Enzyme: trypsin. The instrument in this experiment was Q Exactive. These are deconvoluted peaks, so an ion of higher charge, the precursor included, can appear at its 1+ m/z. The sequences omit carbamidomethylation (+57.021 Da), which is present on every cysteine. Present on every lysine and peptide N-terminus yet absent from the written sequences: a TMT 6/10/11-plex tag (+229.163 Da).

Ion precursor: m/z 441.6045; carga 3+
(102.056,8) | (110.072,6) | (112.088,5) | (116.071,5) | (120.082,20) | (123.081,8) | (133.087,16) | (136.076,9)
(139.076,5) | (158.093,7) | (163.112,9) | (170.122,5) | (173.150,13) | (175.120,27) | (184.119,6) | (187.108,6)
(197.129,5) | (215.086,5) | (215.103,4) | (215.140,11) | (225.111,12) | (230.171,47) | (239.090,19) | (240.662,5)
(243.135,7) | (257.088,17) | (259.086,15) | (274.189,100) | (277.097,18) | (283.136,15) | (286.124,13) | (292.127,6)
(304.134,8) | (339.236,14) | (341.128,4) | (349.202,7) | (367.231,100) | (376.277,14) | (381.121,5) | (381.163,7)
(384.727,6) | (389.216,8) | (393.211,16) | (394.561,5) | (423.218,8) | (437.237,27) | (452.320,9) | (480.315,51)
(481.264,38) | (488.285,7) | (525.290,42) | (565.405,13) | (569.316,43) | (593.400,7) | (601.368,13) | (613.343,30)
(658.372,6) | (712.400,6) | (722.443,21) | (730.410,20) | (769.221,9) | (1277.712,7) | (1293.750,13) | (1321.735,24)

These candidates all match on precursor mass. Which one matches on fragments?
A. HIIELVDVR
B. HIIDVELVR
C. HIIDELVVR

A. Matched fragment ions of the b and y series: 12 for A, 8 for B and 8 for C.

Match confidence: 0.99
Fragment annotation: 367.231 = b1 | 274.189 = y2 | 480.315 = b2 | 230.171 = cleaved tag | 175.120 = y1 | 722.443 = b4 | 730.410 = y6 | 339.236 = a1 | 565.405 = a3 | 601.368 = y5 | 215.140 = internal IE-28 | 452.320 = a2 | 389.216 = y3 | 102.056 = E immonium | 243.135 = internal IE | 158.093 = y1-17 | 593.400 = b3 | 488.285 = y4 | 184.119 = b1(2+) | 187.108 = internal VD-28 | 712.400 = y6-18 | 110.072 = H immonium | 240.662 = b2(2+) | 112.088 = R-17 immonium | 215.103 = internal VD